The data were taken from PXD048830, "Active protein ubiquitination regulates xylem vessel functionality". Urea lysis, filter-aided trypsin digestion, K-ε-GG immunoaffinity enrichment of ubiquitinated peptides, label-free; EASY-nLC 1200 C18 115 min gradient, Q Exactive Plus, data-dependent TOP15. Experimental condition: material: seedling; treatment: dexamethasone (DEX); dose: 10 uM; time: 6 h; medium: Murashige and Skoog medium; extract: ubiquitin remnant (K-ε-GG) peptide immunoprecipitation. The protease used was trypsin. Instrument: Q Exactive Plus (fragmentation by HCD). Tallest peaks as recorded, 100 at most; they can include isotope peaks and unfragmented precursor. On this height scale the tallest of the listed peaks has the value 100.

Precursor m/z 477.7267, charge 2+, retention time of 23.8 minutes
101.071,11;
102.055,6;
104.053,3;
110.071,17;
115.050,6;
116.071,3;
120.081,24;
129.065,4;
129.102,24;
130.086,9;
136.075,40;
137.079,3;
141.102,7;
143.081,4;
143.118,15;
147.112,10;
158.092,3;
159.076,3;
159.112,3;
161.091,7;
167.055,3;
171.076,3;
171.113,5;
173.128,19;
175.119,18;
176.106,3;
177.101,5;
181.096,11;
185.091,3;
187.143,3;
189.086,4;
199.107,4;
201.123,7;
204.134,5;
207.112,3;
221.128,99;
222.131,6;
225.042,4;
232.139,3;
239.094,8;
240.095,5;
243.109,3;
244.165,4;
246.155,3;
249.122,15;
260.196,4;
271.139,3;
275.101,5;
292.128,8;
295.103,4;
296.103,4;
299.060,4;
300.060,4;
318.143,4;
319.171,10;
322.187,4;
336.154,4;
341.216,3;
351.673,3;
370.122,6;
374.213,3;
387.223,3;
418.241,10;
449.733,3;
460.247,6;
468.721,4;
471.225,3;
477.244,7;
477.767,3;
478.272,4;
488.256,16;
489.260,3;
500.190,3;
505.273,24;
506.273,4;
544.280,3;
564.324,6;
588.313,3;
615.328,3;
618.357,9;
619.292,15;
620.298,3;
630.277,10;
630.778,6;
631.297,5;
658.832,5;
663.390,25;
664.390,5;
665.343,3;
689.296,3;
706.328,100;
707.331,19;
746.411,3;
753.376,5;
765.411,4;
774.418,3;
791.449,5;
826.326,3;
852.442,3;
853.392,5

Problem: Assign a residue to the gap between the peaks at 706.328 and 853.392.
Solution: The gap amounts to 147.064; the matching residue is phenylalanine (F) at residue mass 147.068.

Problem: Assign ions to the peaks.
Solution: 706.328 is y6, 221.128 is a2, 120.081 is immonium F, 707.331 is y6 13C, 175.119 is y1, 488.256 is y4, 249.122 is b2, 619.292 is y5, 101.071 is immonium Q, 222.131 is a2 13C, 853.392 is y7, 336.154 is b3, 318.143 is b3-H2O, 468.721 is precursor-H2O 2+, 158.092 is y1-NH3, 489.260 is y4 13C, 374.213 is y3, 246.155 is y2, 689.296 is y6-NH3, 620.298 is y5 13C, 471.225 is y4-NH3, 104.053 is immonium M

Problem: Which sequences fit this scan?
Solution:
* TFSMNQAR (confidence 0.99)

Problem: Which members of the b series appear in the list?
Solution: b2 and b3.